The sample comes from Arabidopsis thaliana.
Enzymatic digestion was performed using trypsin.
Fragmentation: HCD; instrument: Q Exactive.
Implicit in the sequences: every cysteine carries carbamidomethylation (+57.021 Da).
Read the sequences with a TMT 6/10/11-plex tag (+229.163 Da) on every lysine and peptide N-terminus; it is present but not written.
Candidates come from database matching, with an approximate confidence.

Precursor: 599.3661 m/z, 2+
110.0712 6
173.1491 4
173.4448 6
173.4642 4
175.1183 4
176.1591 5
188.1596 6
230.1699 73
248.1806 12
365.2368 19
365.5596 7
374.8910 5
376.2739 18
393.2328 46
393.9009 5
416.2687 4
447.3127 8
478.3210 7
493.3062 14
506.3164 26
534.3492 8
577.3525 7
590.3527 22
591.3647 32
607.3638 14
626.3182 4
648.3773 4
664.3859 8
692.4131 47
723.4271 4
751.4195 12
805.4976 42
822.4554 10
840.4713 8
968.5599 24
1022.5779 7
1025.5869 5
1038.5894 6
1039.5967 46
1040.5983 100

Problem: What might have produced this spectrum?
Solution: YLTGSAK [high]

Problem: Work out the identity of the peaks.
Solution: 230.1699 = cleaved tag; 365.2368 = a1; 376.2739 = y1; 393.2328 = b1; 447.3127 = y2; 478.3210 = a2; 506.3164 = b2; 534.3492 = y3; 591.3647 = y4; 607.3638 = b3; 664.3859 = b4; 692.4131 = y5; 723.4271 = a5; 751.4195 = b5; 805.4976 = y6; 822.4554 = b6

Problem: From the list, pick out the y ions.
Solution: y1, y2, y3, y4, y5 and y6.

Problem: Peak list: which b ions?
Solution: b1, b2, b3, b4, b5 and b6.